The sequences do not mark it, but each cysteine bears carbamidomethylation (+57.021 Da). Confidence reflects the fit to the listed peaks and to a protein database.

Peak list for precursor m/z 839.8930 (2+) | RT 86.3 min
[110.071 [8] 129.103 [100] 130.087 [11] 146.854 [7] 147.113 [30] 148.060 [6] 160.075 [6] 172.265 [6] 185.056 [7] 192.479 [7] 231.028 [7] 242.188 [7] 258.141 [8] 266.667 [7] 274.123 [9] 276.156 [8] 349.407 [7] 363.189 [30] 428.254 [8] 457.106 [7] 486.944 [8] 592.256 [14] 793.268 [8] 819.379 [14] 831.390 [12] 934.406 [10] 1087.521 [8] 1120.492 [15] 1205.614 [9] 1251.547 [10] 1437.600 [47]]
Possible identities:
  KLGEMWN[Deamidated]NLNDSEK	0.95
Formula: C71H111N19O26S
Monoisotopic mass: 1677.7668 Da
Error: +2.7 ppm
Protein: High mobility group protein B3 (HMGB3, O15347)
Protein positions: 126-139
Protein's organism: Homo sapiens
Neutral mass: 1677.771 Da
Peak labels: 129.10: y1-H2O, 1437.60: y12, 147.11: y1, 363.19: y3, 1120.49: y9, 819.38: y7, 592.26: y5, 831.39: parent-NH3(2+), 130.09: y1-NH3, 934.41: y8, 1251.55: y10, 276.16: y2, 428.25: b4, 1087.52: b9, 258.14: y2-H2O, 242.19: b2

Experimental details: The material is from Homo sapiens. Protease: trypsin. How were the ions fragmented? By HCD.